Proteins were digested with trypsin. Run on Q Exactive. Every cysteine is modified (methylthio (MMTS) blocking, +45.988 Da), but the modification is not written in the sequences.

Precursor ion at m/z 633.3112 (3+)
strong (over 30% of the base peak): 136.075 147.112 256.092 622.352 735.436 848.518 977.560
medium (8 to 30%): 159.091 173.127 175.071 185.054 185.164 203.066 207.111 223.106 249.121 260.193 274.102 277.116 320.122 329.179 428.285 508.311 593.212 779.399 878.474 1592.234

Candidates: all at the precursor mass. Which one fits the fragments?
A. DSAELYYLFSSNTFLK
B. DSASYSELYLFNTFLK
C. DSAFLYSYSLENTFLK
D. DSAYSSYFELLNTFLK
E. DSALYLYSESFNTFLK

D, sequence DSAYSSYFELLNTFLK. How many b and y ions match? 6 for A, 6 for B, 6 for C, 9 for D and 6 for E.

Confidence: confident, 99%
Ions assigned: 147.112 y1, 260.193 y2, 508.311 y4, 622.352 y5, 735.436 y6, 848.518 y7, 977.560 y8, 203.066 b2, 274.102 b3, 185.054 b2-H2O, 256.092 b3-H2O, 593.212 b6-H2O, 175.071 a2, 249.121 int. TF, 277.116 int. FE, 329.179 int. LNT, 136.075 Y immonium